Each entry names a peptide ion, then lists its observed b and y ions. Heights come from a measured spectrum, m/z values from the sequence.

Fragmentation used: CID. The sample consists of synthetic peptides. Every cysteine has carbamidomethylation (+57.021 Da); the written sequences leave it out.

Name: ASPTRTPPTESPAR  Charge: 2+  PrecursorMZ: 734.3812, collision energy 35
246.156 1 y2
256.129 2 b3
343.209 5 y3
356.193 1 b7^2+
357.177 1 b4
379.196 1 y7^2+
427.722 4 y8^2+
430.241 97 y4
478.246 2 y9^2+
513.278 24 b5
519.764 1 b10^2+
556.296 2 y10^2+
559.283 4 y5
563.280 1 b11^2+
606.820 2 y11^2+
611.807 2 b12^2+
614.326 18 b6
647.325 30 b13^2+
655.347 22 y12^2+
660.331 4 y6
698.863 6 y13^2+
711.378 6 b7
757.384 11 y7
808.431 1 b8
854.437 100 y8
909.479 6 b9
955.484 44 y9
1038.521 90 b10
1111.585 1 y10
1125.553 15 b11
1212.633 1 y11
1222.606 1 b12
1293.643 18 b13

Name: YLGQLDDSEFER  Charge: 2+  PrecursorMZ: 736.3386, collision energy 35
277.155 22 b2
304.162 4 y2
334.176 4 b3
449.183 1 y7^2+
451.230 18 y3
462.235 16 b4
505.725 2 y8^2+
569.754 2 y9^2+
575.319 21 b5
580.273 13 y4
598.265 20 y10^2+
654.807 20 y11^2+
667.305 26 y5
690.346 13 b6
782.332 28 y6
805.373 9 b7
892.405 2 b8
897.358 100 y7
1010.443 92 y8
1021.447 6 b9
1138.501 9 y9
1168.516 3 b10
1195.523 87 y10
1297.558 4 b11
1308.607 1 y11

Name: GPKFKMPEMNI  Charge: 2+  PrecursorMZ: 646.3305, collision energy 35
246.145 9 y2
283.176 6 b3
345.194 1 b6^2+
377.185 8 y3
393.720 1 b7^2+
430.245 16 b4
458.241 8 b8^2+
505.246 3 y8^2+
506.228 7 y4
523.762 27 b9^2+
558.340 16 b5
569.293 27 y9^2+
580.783 92 b10^2+
603.281 43 y5
617.820 100 y10^2+
689.380 26 b6
734.321 19 y6
786.433 4 b7
862.416 11 y7
915.476 10 b8
1009.485 28 y8
1046.516 22 b9
1137.579 1 y9
1160.559 5 b10

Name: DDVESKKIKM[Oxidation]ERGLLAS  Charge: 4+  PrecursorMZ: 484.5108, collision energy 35
177.087 8 y2
231.061 17 b2
290.171 1 y3
330.130 5 b3
337.653 1 b6^2+
340.855 1 y9^3+
373.214 1 y7^2+
378.550 1 y10^3+
401.701 1 b7^2+
403.255 1 y4
440.555 14 b11^3+
446.731 8 y8^2+
458.243 100 b8^2+
460.277 11 y5
492.957 3 y13^3+
510.779 9 y9^2+
511.596 2 b13^3+
522.290 3 b9^2+
546.204 2 b5
549.291 20 b14^3+
567.321 1 y10^2+
568.994 35 y15^3+
595.808 7 b10^2+
607.336 4 y16^3+
631.368 1 y11^2+
660.329 2 b11^2+
674.299 4 b6
695.416 1 y12^2+
738.380 1 b12^2+
738.932 1 y13^2+
745.420 1 y7
766.891 1 b13^2+
802.394 2 b7
803.453 1 y14^2+
823.433 1 b14^2+
892.456 1 y8
910.501 1 y16^2+
915.478 1 b8
915.493 1 b16^2+
1020.551 1 y9
1043.573 1 b9

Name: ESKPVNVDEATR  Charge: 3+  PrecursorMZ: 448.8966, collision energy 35
173.092 1 b3^2+
174.106 1 y3^2+
175.119 9 y1
217.082 2 b2
238.627 7 y4^2+
271.153 1 b5^2+
276.167 26 y2
296.140 39 y5^2+
328.174 3 b6^2+
345.177 1 b3
345.674 43 y6^2+
347.204 60 y3
377.708 4 b7^2+
435.222 7 b8^2+
442.230 1 b4
476.246 61 y4
499.743 2 b9^2+
541.298 1 b5
564.804 5 y10^2+
585.786 3 b11^2+
591.273 100 y5
608.320 2 y11^2+
655.341 4 b6
690.342 11 y6
754.409 1 b7
804.385 1 y7
869.436 1 b8
903.453 1 y8
1000.506 1 y9

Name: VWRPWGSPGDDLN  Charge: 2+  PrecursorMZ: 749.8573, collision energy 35
246.145 2 y2
286.155 2 b2
361.172 2 y3
435.224 1 b7^2+
442.256 43 b3
476.199 1 y4
512.262 1 b9^2+
533.220 2 y5
539.309 1 b4
607.283 6 y11^2+
627.289 9 b11^2+
630.273 59 y6
683.831 100 b12^2+
700.323 8 y12^2+
717.305 13 y7
725.388 16 b5
774.326 10 y8
782.410 11 b6
869.442 57 b7
960.406 3 y9
966.494 3 b8
1023.516 2 b9
1057.458 59 y10
1138.543 7 b10
1213.560 11 y11
1253.570 7 b11
1366.654 6 b12
1399.639 1 y12

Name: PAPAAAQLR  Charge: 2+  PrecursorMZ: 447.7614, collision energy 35
169.097 9 b2
175.119 1 y1
266.150 1 b3
279.672 1 y5^2+
288.203 1 y2
315.190 1 y6^2+
337.187 2 b4
363.716 100 y7^2+
399.235 4 y8^2+
408.224 2 b5
416.262 1 y3
479.261 1 b6
487.299 3 y4
558.336 5 y5
607.320 1 b7
629.373 2 y6
720.404 1 b8
726.426 32 y7
797.463 1 y8